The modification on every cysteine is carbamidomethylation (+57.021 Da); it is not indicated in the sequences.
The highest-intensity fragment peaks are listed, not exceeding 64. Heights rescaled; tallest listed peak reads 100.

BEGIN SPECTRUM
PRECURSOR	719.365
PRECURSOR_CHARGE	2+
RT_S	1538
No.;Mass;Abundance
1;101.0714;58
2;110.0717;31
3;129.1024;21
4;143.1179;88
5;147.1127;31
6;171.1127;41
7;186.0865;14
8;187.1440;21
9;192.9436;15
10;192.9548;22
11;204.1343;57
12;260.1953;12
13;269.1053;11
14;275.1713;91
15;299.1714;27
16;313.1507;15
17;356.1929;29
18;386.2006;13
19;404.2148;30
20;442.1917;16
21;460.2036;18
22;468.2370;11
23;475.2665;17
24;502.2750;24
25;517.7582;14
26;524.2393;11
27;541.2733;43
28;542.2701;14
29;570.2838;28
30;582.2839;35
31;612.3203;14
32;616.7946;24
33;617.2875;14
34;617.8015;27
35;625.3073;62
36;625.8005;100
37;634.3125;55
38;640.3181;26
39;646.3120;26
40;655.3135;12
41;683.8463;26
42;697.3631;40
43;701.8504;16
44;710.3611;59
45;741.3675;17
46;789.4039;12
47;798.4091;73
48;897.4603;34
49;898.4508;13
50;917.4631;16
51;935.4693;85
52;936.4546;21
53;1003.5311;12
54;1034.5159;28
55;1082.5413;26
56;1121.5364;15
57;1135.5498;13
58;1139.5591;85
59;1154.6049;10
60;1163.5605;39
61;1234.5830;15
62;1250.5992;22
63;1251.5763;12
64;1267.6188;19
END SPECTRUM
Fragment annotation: 147.1127: y1 +K; 204.1343: y2 +G; 275.1713: y3 +A; 404.2148: y4 +Q(deam); 541.2733: y5 +H; 697.3631: y7 +GV; 798.4091: y8 +T; 935.4693: y9 +H; 468.2370: y9++; 1082.5413: y10 +F; 1139.5591: y11 +G; 570.2838: y11++; 1267.6188: y12 +Q; 634.3125: y12++; 683.8463: y13++ +V; 171.1127: b2 +AV; 299.1714: b3 +Q; 356.1929: b4 +G; 640.3181: b6 +FH; 741.3675: b7 +T; 897.4603: b9 +GV; 1034.5159: b10 +H; 517.7582: b10++; 1163.5605: b11 +Q(deam); 582.2839: b11++; 617.8015: b12++ +A; 646.3120: b13++ +G; 129.1024: y1-H2O; 386.2006: y4-H2O; 917.4631: y9-H2O; 1250.5992: y12-NH3; 625.3073: y12-H2O++; 625.8005: y12-NH3++; 143.1179: a2; 710.3611: prec-H2O++; 186.0865: internal QG; 101.0714: Q immonium; 110.0717: H immonium
Top hit: AVQGFHTGVHQ(deam)AGK
Est. probability: 0.99
Elemental formula: C63H96N20O19
Share of listed intensity explained: 79%
Protein: Suprabasin (SBSN, Q6UWP8)
Organism: Homo sapiens
Precursor neutral mass: 1436.715 Da

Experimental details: Origin (species): Homo sapiens. The sample: material: saliva; clinical group: healthy; fraction: 8. The peptides result from digestion with trypsin. Fragmentation by HCD.